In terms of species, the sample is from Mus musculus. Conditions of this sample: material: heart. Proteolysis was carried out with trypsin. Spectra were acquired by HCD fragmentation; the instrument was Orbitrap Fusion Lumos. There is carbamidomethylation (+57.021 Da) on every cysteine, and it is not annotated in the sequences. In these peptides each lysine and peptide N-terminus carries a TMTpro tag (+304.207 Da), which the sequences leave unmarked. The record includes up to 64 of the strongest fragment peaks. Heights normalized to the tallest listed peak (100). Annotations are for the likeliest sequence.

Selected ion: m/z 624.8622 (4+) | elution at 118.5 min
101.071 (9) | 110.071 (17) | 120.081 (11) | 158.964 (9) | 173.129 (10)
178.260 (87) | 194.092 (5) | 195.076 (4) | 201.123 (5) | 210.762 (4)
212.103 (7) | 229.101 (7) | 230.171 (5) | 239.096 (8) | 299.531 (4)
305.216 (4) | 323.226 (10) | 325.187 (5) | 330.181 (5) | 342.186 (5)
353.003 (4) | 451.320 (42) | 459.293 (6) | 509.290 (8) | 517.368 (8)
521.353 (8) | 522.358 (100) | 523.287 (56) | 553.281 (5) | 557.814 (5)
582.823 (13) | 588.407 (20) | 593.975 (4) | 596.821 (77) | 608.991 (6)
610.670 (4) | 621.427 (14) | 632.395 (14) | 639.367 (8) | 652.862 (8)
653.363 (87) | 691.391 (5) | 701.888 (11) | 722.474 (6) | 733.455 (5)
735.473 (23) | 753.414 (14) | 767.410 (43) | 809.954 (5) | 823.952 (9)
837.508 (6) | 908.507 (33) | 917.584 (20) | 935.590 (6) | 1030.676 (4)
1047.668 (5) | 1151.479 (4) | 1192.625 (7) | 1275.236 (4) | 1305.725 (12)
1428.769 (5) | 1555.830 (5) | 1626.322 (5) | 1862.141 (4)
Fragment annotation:
  101.071 immonium Q
  110.071 immonium H
  120.081 immonium F
  173.129 TV-CO internal
  201.123 TV internal
  229.101 PM internal
  305.216 whole tag
  342.186 LPM internal
  451.320 y1
  517.368 b2
  522.358 y2
  523.287 b6^2+
  596.821 b7^2+
  621.427 y3
  632.395 b3
  653.363 b8^2+
  701.888 b9^2+
  722.474 y4
  767.410 b10^2+
  823.952 b11^2+
  908.507 b5
  1192.625 b7
  1305.725 b8
Rank 1: VLDFEHFLPMLQTVAK [99%]
Formula: C105[13C]14H188N22[15N]4O29S; Calculated monoisotopic mass: 2495.4107 Da; Precursor mass error: +3.6 ppm; Share of listed intensity explained: 61%; Cleavages seen: 13 of 15; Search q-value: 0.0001; Protein match: Myosin light polypeptide 6 (Myl6, Q60605); Location: 64-79; Protein's organism: Mus musculus; Neutral mass: 2495.420 Da; Residues whose order the peaks leave open: V1-L2, F4-E5